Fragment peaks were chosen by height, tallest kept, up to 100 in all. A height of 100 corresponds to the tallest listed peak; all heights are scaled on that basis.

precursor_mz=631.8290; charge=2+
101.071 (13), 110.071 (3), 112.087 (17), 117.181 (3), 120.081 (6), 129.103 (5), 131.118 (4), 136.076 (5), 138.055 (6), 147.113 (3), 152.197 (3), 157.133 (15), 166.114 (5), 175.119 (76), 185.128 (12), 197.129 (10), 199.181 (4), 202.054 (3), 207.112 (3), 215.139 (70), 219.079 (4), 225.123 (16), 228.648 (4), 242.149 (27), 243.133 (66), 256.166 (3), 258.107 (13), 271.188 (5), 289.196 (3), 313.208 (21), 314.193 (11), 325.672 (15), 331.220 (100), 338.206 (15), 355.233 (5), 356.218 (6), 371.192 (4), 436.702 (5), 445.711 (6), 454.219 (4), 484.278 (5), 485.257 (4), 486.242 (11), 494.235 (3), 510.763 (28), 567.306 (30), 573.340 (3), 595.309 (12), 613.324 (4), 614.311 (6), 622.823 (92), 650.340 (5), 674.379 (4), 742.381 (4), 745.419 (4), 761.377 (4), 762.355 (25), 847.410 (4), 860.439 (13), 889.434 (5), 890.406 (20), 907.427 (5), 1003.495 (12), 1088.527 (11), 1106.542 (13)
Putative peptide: ELLQEFGDRR (99%)
Mods: none | Molecular formula: C54H87N17O18 | Precursor error: +1.5 ppm | Backbone bonds with an ion: 7 of 9 | Protein: Pyruvate dehydrogenase E1 component subunit beta (CCNA_01800, A0A0H3C950) | Location: 167-176 | Species: Caulobacter vibrioides | Order taken from the database: F6-D8
Annotated peaks: 101.071 (imm Q), 112.087 (imm R-NH3), 120.081 (imm F), 175.119 (y1), 215.139 (a2), 225.123 (b2-H2O), 242.149 (int. LQ), 243.133 (b2), 258.107 (int. QE), 313.208 (y2-H2O), 314.193 (y2-NH3), 325.672 (y5++), 331.220 (y2), 338.206 (b3-H2O), 355.233 (int. LLQ), 356.218 (b3), 371.192 (int. LQE), 445.711 (y7-NH3++), 454.219 (y7++), 484.278 (b4), 485.257 (y4-H2O), 486.242 (y4-NH3), 510.763 (y8++), 567.306 (y9++), 595.309 (b5-H2O), 613.324 (b5), 622.823 (p-H2O++), 650.340 (y5), 742.381 (b6-H2O), 761.377 (y6-H2O), 762.355 (y6-NH3), 889.434 (y7-H2O), 890.406 (y7-NH3), 907.427 (y7), 1003.495 (y8-NH3), 1088.527 (b9)

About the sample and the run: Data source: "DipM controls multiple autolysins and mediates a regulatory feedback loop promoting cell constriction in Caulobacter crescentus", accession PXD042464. Material from Caulobacter vibrioides was analysed. Experimental condition: strain: NA1000 derivative; material: cells; extract: anti-FLAG co-immunoprecipitation after formaldehyde crosslinking. enzyme=trypsin. Recorded with HCD fragmentation (instrument: Q Exactive Plus).